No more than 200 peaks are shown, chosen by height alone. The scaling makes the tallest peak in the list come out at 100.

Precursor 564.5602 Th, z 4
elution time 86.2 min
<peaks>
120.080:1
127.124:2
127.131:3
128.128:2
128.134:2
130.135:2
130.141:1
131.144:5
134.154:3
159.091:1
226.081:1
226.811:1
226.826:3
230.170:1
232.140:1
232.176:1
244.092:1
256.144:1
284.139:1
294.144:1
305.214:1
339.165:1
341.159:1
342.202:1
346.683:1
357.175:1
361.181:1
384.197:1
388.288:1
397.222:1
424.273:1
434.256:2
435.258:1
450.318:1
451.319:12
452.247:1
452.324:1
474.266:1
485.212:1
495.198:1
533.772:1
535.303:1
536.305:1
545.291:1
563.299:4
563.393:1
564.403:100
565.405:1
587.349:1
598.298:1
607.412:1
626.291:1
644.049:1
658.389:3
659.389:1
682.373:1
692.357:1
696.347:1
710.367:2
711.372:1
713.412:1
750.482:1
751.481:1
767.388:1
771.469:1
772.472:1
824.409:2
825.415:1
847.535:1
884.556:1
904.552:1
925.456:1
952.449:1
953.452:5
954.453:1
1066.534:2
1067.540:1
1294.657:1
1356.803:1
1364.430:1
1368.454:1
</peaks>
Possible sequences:
1) (tmtpro)-EEFGGELIDGGPWLK(tmtpro)	99%
Modifications: a TMTpro tag on the N-terminus and a TMTpro tag on K15
Calculated monoisotopic mass: 2254.2131 Da
Precursor mass error: -0.6 ppm
Matched intensity: 33%
Bond coverage: 11 of 14
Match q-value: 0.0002
Observed mass: 2254.212 Da
Peak labels:
451.319  y(1)
131.144  reporter ion
953.452  b(6)
134.154  reporter ion
127.131  reporter ion
128.128  reporter ion
128.134  reporter ion
127.124  reporter ion
824.409  b(5)
710.367  b(3)
1066.534  b(7)
130.135  reporter ion
434.256  b(1)
767.388  b(4)
244.092  int(GGE)
256.144  int(PW-28)
305.214  intact tag
284.139  int(PW)
750.482  y(3)
424.273  y(4)^2+
925.456  a(6)
120.080  imm. F
954.453  b(6) isotope
452.324  y(1) isotope
130.141  reporter ion
159.091  imm. W
357.175  int(GGEL)
1067.540  b(7) isotope
847.535  y(4)
682.373  a(3)
226.081  int(GGE-18)
341.159  int(GPW)
535.303  a(2)
435.258  b(1) isotope
692.357  b(3)-18
1294.657  b(9)
711.372  b(3) isotope
545.291  b(2)-18
904.552  y(5)
342.202  int(LID)
397.222  int(PWL)
825.415  b(5) isotope
751.481  y(3) isotope

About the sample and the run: Digest: trypsin. Acquisition instrument: Orbitrap Fusion Lumos.